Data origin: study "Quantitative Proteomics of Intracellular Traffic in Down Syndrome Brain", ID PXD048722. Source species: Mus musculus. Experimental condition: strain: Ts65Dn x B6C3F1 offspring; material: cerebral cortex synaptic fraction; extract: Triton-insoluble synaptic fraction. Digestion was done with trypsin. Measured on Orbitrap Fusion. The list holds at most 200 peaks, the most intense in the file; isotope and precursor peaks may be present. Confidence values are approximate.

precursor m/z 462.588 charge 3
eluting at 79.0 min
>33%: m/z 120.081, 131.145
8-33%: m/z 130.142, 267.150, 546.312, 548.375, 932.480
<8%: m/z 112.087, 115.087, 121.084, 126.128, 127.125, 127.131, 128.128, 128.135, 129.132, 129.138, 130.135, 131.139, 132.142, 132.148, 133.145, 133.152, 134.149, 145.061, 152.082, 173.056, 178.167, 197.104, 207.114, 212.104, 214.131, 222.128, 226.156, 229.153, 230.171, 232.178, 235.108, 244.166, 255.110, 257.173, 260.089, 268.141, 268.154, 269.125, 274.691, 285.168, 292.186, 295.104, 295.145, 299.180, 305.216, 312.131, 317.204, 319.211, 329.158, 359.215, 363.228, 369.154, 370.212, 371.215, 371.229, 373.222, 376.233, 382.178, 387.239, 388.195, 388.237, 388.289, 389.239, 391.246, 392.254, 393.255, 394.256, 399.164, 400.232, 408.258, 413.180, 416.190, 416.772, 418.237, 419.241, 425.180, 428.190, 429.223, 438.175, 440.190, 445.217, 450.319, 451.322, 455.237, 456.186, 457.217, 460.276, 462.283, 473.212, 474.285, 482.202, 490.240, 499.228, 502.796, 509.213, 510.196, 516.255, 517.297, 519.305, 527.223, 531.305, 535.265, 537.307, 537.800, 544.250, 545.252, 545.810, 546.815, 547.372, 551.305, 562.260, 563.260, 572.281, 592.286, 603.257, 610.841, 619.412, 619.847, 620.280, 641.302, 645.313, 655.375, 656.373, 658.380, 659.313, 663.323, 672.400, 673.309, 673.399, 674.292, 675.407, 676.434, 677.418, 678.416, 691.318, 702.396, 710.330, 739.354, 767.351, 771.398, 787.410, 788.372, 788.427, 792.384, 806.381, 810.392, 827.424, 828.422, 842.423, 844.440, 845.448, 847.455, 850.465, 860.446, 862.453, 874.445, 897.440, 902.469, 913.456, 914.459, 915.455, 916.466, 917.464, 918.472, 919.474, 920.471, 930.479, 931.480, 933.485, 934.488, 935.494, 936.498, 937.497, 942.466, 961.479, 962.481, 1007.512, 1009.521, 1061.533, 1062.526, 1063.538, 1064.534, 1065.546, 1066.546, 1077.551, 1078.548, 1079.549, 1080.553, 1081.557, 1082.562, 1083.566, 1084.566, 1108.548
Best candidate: FFSGDRGAPK(tmtpro), 0.99
PTMs: a TMTpro tag on K10
Molecular formula: C57[13C]7H97N15[15N]2O17
Calculated monoisotopic mass: 1384.7424 Da
Intensity explained: 65%
Bonds covered: 9 of 9
Taxon: Mus musculus
Precursor neutral mass: 1384.742 Da
Peak annotations:
  112.087 imm(R-NH3)
  120.081 imm(F)
  121.084 imm(F) 13C
  126.128 reporter ion
  127.125 reporter ion
  127.131 reporter ion
  128.128 reporter ion
  128.135 reporter ion
  129.132 reporter ion
  129.138 reporter ion
  130.135 reporter ion
  130.142 reporter ion
  131.139 reporter ion
  131.145 reporter ion
  132.142 reporter ion
  132.148 reporter ion
  133.145 reporter ion
  133.152 reporter ion
  134.149 reporter ion
  145.061 int(SG)
  173.056 int(GD)
  207.114 int(FS-CO)
  214.131 int(RG)
  235.108 int(FS)
  260.089 int(SGD)
  267.150 a2
  268.154 a2 13C
  274.691 y2²⁺
  285.168 int(RGA)
  295.145 b2
  305.216 whole tag
  329.158 int(GDR)
  382.178 b3
  408.258 y5-NH3²⁺
  416.190 int(SGDR)
  416.772 y5²⁺
  451.322 y1
  474.285 y6²⁺
  502.796 y7²⁺
  537.307 y8-H2O²⁺
  537.800 y8-NH3²⁺
  546.312 y8²⁺
  546.815 y8²⁺ 13C
  548.375 y2
  610.841 y9-H2O²⁺
  619.412 y3
  619.847 y9²⁺
  676.434 y4
  710.330 b6
  739.354 a7
  767.351 b7